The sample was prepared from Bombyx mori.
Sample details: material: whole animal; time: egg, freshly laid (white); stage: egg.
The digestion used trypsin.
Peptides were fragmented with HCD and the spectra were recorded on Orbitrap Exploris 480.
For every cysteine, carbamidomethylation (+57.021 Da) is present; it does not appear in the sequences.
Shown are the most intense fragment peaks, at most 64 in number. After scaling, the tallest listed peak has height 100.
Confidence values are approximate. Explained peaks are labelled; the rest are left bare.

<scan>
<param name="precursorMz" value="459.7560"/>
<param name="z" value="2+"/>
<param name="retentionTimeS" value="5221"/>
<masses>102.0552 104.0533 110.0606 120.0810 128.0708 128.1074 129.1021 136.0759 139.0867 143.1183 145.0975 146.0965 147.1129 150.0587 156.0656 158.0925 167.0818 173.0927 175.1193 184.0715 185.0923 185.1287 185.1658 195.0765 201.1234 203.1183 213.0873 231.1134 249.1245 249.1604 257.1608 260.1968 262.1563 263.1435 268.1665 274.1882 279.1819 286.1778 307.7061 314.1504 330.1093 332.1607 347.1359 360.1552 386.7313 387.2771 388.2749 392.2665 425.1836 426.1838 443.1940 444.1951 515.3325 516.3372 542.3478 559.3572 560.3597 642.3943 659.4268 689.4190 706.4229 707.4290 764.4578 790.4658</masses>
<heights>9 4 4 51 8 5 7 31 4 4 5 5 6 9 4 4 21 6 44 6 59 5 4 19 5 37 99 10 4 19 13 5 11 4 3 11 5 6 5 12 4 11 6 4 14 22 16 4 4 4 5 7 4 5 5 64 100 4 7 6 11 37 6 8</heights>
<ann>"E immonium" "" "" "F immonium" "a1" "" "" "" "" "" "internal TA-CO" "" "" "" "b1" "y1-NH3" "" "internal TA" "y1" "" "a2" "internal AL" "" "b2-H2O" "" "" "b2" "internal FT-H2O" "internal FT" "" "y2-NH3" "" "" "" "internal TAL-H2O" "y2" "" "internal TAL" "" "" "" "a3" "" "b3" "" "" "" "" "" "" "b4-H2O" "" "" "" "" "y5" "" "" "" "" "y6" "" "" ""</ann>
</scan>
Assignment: (+26.02)-EGFTALVR
Est. probability: 85%
Modifications: an acetaldehyde adduct on the N-terminus; Calculated mass: 917.4971 Da; Matched intensity: 49%; Measured neutral mass: 917.497 Da; Order not fixed by the main ion series: T4-L6